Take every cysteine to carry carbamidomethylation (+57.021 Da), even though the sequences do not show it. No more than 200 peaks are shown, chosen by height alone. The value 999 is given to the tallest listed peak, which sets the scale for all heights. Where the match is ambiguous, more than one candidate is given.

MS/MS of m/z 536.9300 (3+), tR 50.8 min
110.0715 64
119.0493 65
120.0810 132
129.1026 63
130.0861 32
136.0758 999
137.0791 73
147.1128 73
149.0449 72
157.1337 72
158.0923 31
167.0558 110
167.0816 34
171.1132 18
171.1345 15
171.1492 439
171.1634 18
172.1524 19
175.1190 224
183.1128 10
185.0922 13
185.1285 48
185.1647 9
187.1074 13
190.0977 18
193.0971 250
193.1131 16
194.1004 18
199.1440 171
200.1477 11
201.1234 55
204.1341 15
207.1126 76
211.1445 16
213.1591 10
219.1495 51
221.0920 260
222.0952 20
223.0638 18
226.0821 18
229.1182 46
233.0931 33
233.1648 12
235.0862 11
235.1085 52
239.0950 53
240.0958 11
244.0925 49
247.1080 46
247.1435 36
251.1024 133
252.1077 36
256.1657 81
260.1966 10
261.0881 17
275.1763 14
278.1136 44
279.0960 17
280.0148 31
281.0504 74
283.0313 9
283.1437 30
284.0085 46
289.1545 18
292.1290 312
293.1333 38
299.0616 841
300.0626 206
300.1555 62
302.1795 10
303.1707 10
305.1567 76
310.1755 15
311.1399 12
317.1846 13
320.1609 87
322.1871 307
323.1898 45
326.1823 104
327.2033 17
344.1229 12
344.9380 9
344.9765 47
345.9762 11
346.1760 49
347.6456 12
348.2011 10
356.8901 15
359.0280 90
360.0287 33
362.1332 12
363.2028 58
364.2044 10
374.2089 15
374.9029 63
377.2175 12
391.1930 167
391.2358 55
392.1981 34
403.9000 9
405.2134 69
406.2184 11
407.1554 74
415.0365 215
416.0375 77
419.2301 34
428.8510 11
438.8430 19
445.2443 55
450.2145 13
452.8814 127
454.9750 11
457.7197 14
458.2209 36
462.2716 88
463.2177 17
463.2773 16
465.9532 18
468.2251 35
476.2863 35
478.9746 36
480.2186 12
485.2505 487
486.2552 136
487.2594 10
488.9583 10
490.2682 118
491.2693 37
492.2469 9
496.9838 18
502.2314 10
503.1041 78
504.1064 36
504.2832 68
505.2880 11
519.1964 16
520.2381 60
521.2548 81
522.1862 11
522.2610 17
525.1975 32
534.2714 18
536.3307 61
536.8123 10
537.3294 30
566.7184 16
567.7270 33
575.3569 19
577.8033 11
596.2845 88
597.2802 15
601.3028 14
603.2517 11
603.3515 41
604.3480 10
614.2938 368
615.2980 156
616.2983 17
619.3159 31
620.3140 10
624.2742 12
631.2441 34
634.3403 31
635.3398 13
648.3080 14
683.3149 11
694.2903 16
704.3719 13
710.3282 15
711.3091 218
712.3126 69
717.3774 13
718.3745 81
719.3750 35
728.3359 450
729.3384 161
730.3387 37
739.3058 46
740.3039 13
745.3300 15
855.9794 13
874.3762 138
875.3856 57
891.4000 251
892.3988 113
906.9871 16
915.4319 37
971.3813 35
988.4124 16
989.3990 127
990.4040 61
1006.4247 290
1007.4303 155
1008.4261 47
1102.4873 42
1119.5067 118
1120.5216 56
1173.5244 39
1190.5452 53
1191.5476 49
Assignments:
mz,ion
136.0758,Y immonium
485.2505,y3
728.3359,y5
171.1492,a2
614.2938,y4
292.1290,internal GYA
322.1871,y2
1006.4247,y7
221.0920,internal GY
891.4000,y6
193.0971,internal GY-CO
175.1190,y1
711.3091,y5-NH3
199.1440,b2
729.3384,y5 iso1
615.2980,y4 iso1
1007.4303,y7 iso1
874.3762,y6-NH3
486.2552,y3 iso1
251.1024,internal DY-CO
120.0810,F immonium
989.3990,y7-NH3
1119.5067,y8
490.2682,b5
892.3988,y6 iso1
596.2845,y4-H2O
462.2716,a5
320.1609,internal VGY
718.3745,b7
256.1657,b3
207.1126,internal YA-CO
407.1554,internal YNE
137.0791,Y immonium iso1
157.1337,internal AL-CO
712.3126,y5-NH3 iso1
405.2134,internal GYAL
300.1555,internal ALD
990.4040,y7-NH3 iso1
875.3856,y6-NH3 iso1
201.1234,internal LD-CO
391.2358,a4
1190.5452,y9
235.1085,internal YA
244.0925,internal NE
1191.5476,y9 iso1
185.1285,internal AL
1008.4261,y7 iso2
229.1182,internal LD
323.1898,y2 iso1
278.1136,internal YN
1102.4873,y8-NH3
603.3515,b6
1173.5244,y9-NH3
293.1333,internal GYA iso1
491.2693,b5 iso1
730.3387,y5 iso2
252.1077,internal DY-CO iso1
719.3750,b7 iso1
468.2251,y3-NH3
419.2301,b4
158.0923,y1-NH3
283.1437,internal YF-CO
222.0952,internal GY iso1
172.1524,a2 iso1
575.3569,a6
194.1004,internal GY-CO iso1
226.0821,internal NE-H2O
616.2983,y4 iso2
279.0960,internal DY
463.2177,internal YALD
463.2773,a5 iso1
988.4124,y7-H2O
710.3282,y5-H2O
311.1399,internal YF
200.1477,b2 iso1
406.2184,internal GYAL iso1
522.1862,internal DYNE
487.2594,y3 iso2
Putative peptide: VVGYALDYNEYFR
Confidence: 0.99
PTMs: none; Calculated mass: 1607.7620 Da; Precursor error: +3.8 ppm; Matched intensity: 64%; Backbone bonds with an ion: 11 of 12; Precursor neutral mass: 1607.768 Da; Residues whose order the peaks leave open: none

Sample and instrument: Sample source (organism): Homo sapiens. Fragmentation was carried out by HCD.